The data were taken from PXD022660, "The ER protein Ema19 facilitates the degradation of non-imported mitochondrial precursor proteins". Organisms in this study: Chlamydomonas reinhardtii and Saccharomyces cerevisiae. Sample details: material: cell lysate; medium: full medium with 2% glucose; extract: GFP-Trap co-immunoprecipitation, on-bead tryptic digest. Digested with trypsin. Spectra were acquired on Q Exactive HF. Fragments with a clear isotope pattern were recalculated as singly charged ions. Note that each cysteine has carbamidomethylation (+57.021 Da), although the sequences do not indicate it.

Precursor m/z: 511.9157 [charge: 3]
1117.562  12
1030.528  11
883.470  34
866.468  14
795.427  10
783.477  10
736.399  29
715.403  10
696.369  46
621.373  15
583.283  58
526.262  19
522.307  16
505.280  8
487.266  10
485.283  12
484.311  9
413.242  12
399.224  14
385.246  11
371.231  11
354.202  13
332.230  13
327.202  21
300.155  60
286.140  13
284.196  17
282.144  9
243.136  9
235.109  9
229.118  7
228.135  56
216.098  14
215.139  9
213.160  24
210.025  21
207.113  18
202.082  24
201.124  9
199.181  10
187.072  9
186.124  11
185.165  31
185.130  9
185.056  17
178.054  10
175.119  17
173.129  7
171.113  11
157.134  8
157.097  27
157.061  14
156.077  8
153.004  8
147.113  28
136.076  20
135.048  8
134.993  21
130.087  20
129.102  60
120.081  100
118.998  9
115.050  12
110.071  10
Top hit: SNNTSFFDVW(kyn)GKK
Posterior probability: 0.90
Calculated monoisotopic mass: 1532.7260 Da; Error: -0.4 ppm; Bonds covered: 9 of 12; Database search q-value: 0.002; Protein match: ADP-ribosylation factor guanine nucleotide-exchange factor SEC7 (SEC7, P11075); Location: 1226-1238; Organism: Saccharomyces cerevisiae; Precursor neutral mass: 1532.725 Da
Labelled peaks: 147.113 = y(1) +K; 332.230 = y(3) +GK; 522.307 = y(4) +W(kyn); 621.373 = y(5) +V; 736.399 = y(6) +D; 883.470 = y(7) +F; 1030.528 = y(8) +F; 1117.562 = y(9) +S; 202.082 = b(2) +SN; 129.102 = y(1)-H2O; 130.087 = y(1)-NH3; 505.280 = y(4)-NH3; 185.056 = b(2)-NH3; 120.081 = Imm-F